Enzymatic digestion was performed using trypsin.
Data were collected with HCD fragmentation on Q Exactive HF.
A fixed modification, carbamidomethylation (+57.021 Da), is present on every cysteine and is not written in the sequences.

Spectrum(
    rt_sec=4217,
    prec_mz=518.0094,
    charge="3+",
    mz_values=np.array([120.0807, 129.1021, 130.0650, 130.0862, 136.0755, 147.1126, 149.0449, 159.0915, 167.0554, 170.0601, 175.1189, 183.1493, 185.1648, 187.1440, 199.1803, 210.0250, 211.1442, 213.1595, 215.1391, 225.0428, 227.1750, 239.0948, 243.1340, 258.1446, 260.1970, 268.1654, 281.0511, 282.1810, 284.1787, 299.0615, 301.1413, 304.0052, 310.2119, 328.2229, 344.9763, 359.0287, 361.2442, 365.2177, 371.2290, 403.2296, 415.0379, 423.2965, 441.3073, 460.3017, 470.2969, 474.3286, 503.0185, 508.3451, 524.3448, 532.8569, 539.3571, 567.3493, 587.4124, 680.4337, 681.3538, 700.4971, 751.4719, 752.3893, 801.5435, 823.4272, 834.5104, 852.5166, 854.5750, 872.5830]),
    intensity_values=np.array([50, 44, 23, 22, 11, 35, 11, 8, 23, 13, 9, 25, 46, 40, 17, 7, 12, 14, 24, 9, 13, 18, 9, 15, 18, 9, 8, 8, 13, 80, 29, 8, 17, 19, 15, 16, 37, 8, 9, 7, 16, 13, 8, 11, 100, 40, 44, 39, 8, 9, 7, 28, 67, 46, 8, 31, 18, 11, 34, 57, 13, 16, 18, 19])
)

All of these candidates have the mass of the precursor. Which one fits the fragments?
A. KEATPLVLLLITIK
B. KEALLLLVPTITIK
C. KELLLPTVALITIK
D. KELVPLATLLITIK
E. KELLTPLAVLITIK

Final answer: D, KELVPLATLLITIK. Counting the matched b and y ions gives 8 for A, 5 for B, 7 for C, 16 for D and 7 for E.

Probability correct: 0.99
Marked peaks: y1 147.1126, y2 260.1970, y3 361.2442, y4 474.3286, y5 587.4124, y6 700.4971, y7 801.5435, y8 872.5830, b2 258.1446, b3 371.2290, b4 470.2969, b5 567.3493, b5^2+ 284.1787, b6 680.4337, b7 751.4719, b8 852.5166, y1-H2O 129.1021, y1-NH3 130.0862, y8-H2O 854.5750, y10-H2O^2+ 532.8569, b8-H2O 834.5104, a5 539.3571, internal-PL-CO 183.1493, internal-LV-CO 185.1648, internal-TL-CO 187.1440, internal-LL-CO 199.1803, internal-PL 211.1442, internal-LV 213.1595, internal-TL 215.1391, internal-LL 227.1750, internal-EL 243.1340, internal-PLA 282.1810, internal-LVP 310.2119, internal-TLL 328.2229, internal-LVPL 423.2965, internal-TLLI 441.3073